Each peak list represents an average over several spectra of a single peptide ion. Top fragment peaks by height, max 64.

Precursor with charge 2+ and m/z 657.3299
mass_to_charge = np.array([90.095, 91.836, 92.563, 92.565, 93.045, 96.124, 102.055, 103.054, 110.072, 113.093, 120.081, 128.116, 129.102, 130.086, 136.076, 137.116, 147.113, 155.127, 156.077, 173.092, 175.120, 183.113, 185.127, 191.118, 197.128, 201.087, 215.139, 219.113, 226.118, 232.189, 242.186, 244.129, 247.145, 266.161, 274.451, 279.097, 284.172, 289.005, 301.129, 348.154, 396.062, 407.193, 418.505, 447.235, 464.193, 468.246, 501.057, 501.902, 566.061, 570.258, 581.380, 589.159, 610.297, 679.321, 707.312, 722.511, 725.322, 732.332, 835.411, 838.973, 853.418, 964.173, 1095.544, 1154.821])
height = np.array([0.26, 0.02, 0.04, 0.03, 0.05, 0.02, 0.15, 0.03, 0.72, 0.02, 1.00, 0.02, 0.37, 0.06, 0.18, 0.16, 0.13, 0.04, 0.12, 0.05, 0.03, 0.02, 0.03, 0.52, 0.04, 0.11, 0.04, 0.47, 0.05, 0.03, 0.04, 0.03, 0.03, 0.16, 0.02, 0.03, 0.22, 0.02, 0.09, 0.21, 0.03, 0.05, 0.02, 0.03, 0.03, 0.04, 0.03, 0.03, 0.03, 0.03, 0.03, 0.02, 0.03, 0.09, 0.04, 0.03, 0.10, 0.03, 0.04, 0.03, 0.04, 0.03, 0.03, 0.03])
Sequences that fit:
1. FAEIKDYYHK, confident
PTMs: none
Theoretical neutral mass: 1312.6452 Da
Intensity explained: 76%
Cleavages seen: 8 of 9
From protein: Metal-binding protein ZinT (zinT, P76344)
Position in protein: 90-99
Order not shown by the fragments: F1-A2
Fragment assignments: 102.055 [immonium E]; 110.072 [immonium H]; 120.081 [immonium F]; 129.102 [y1-H2O]; 130.086 [y1-NH3]; 136.076 [immonium Y]; 147.113 [y1]; 173.092 [int. AE-CO]; 191.118 [a2]; 201.087 [int. AE]; 219.113 [b2]; 242.186 [int. IK]; 244.129 [int. KD]; 266.161 [y2-H2O]; 279.097 [int. DY]; 284.172 [y2]; 301.129 [int. YH]; 348.154 [b3]; 407.193 [int. KDY]; 447.235 [y3]; 464.193 [int. YYH]; 570.258 [int. KDYY]; 610.297 [y4]; 707.312 [y5-H2O]; 725.322 [y5]; 835.411 [y6-H2O]; 853.418 [y6]; 1095.544 [y8]

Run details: Origin (species): Escherichia coli. The technique used to fragment the peptides was HCD.